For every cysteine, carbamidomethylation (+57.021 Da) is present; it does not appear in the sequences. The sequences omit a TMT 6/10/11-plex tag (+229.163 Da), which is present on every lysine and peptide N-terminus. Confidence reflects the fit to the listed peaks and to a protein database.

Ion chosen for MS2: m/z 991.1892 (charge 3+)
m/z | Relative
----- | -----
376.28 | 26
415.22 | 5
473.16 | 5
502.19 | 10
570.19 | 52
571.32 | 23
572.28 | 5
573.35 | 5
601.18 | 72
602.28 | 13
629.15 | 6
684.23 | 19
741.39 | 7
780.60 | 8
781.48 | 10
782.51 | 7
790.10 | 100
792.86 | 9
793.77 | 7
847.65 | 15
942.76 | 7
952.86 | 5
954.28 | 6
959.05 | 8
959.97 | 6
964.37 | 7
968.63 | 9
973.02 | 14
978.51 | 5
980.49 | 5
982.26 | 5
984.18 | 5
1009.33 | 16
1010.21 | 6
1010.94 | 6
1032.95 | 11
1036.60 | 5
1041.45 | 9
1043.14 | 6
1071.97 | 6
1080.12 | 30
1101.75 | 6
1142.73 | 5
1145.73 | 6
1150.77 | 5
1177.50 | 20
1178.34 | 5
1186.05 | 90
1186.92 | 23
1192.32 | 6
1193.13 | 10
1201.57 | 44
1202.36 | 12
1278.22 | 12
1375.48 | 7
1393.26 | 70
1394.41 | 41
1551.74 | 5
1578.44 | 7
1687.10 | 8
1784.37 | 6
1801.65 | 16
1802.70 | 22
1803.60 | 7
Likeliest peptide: QGSVPPLQNQDPPGASENLENPPK - 99%
Formula: C123[13C]8H209N33[15N]2O43 | Calculated monoisotopic mass: 2970.5453 Da | Protein: Protein transport protein Sec16A (Sec16a, E9QAT4) | Taxon: Mus musculus
Annotated peaks:
376.28,y1
415.22,b2
473.16,y2
502.19,b3
570.19,y3
571.32,y3 M+1
601.18,b4
602.28,b4 M+1
684.23,y4
741.39,y12(2+)
790.10,y13(2+)
847.65,y14(2+)
968.63,y16(2+)
1032.95,y17(2+)
1036.60,b8
1080.12,b19(2+)
1177.50,y20-NH3(2+) or y20-H2O(2+)
1186.05,y20(2+)
1201.57,b21(2+)
1375.48,b11-H2O
1393.26,b11
1394.41,b11 M+1
1802.70,b16
1803.60,b16 M+1

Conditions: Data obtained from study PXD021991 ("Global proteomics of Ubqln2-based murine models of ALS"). The study covers Homo sapiens and Mus musculus. The sample: material: hippocampus; tmt channels: Ubqln2 knockout and wild type littermates mixed; method: TMT10-plex SPS-MS3, Orbitrap Fusion; fraction: 10. The enzyme used for digestion was trypsin. Fragmentation used: CID. Expect fragment mass errors of up to 0.5 m/z.